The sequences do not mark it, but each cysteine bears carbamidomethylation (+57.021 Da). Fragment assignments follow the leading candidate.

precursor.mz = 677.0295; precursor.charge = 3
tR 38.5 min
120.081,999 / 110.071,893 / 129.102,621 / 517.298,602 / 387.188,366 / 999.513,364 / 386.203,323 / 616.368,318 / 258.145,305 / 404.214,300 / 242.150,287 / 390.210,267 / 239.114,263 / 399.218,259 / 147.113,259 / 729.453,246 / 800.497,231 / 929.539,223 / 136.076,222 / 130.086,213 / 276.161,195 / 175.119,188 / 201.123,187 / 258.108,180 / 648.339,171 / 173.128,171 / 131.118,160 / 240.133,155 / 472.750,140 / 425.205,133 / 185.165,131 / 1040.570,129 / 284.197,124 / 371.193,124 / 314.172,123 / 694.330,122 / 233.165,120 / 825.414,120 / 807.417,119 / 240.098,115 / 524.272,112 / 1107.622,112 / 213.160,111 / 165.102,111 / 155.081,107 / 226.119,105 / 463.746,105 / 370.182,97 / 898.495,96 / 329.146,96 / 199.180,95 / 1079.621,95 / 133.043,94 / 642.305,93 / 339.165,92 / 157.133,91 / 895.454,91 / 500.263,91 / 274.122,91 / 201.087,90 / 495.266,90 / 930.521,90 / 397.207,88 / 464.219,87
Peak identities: y1 +K (147.11) | y3 +QE (404.21) | y4 +L (517.30) | y5 +V (616.37) | y6 +L (729.45) | y7 +A (800.50) | y8 +E (929.54) | b2 +HT (239.11) | b8 (825.41) | y1-H2O (129.10) | y1-NH3 (130.09) | y2-H2O (258.15) | y3-H2O (386.20) | y3-NH3 (387.19) | y9-NH3 (1040.57) | b4-NH3 (464.22) | b7-H2O (694.33) | b8-H2O (807.42) | b12-NH3++ (642.31) | internal SL-CO (173.13) | internal LV-CO (185.17) | internal EA (201.09) | internal SL (201.12) | internal LV (213.16) | internal QE-H2O (240.10) | internal LQ (242.15) | internal QE (258.11) | internal ALV (284.20) | internal EAL (314.17) | internal QEA (329.15) | internal LQE (371.19) | immonium H (110.07) | immonium F (120.08)
Best hit: HTNKSGSLFQEALVLQEK
Assignment confidence: almost certain
Calculated mass: 2028.0640 Da; Share of listed intensity explained: 67%; Bonds covered: 9 of 17

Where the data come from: The sample: run type: standard. Precursor fragmentation: HCD. Source: synthetic peptides.